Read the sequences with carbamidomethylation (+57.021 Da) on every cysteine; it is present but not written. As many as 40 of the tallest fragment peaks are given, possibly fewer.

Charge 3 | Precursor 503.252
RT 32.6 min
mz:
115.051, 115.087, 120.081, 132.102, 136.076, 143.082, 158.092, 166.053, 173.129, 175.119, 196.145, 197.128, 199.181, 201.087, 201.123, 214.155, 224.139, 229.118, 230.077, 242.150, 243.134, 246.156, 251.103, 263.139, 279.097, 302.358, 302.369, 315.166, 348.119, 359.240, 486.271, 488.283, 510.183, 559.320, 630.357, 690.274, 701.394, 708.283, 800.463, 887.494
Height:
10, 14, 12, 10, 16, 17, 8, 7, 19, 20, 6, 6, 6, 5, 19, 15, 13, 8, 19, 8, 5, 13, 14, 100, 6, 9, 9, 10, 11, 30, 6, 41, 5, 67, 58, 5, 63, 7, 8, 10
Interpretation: GGDIDYSVAAAELAR, very strong
PTMs: none | Monoisotopic mass: 1506.7314 Da | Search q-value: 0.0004 | Source protein: ATP synthase epsilon chain (atpC, Q5ZRA2) | Organism: Legionella pneumophila | Stretches of unproven order: I4-Y6
Ion assignments: 559.320: y5, 701.394: y7, 630.357: y6, 488.283: y4, 359.240: y3, 175.119: y1, 201.123: internal DI-CO, 230.077: b3, 143.082: internal AA, 136.076: imm(Y), 251.103: internal YS, 115.087: internal AA-CO, 246.156: y2, 887.494: y9, 115.051: b2, 800.463: y8, 158.092: y1-NH3, 242.150: internal VAA, 229.118: internal DI, 708.283: b7, 279.097: internal DY, 690.274: b7-H2O, 243.134: internal EL, 201.087: internal AE

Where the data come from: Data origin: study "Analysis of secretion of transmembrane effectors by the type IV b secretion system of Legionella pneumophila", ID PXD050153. Sample species: Legionella pneumophila. Digestion: trypsin. Acquisition: HCD on Q Exactive.